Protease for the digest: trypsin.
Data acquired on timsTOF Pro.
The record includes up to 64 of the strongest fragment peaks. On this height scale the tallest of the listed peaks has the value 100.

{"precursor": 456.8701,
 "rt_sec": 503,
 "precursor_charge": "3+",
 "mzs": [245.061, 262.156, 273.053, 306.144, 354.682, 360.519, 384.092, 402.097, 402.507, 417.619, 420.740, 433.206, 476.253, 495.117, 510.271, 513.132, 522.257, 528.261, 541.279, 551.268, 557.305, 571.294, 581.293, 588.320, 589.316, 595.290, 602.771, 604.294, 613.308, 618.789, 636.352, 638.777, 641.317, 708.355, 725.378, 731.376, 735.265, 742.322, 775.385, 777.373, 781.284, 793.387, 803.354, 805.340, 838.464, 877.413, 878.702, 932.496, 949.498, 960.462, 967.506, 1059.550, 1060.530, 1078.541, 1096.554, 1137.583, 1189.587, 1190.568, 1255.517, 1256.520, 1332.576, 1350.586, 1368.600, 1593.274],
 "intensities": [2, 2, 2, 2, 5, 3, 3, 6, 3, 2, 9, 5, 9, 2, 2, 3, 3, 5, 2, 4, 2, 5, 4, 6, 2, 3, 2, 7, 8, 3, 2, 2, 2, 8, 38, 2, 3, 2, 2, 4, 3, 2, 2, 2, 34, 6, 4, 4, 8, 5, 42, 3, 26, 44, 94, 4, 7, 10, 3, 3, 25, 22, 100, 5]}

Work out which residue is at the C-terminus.
Arginine [R].

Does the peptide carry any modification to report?
Yes, list cyclised carbamidomethylation on C1.

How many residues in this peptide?
It contains 10 residues.

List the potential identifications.
C[+39.9949]EEELHRQER
Posterior probability: 90%
Close rivals: none found

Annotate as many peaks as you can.
245.061 (a2); 273.053 (b2); 354.682 (y5-NH3++); 384.092 (b3-H2O); 402.097 (b3); 513.132 (b4-H2O); 551.268 (HRQE internal); 571.294 (y4-NH3); 588.320 (y4); 604.294 (y9-H2O++); 613.308 (y9++); 708.355 (y5-NH3); 725.378 (y5); 781.284 (b6); 838.464 (y6); 949.498 (y7-H2O); 967.506 (y7); 1078.541 (y8-H2O); 1096.554 (y8); 1368.600 (p)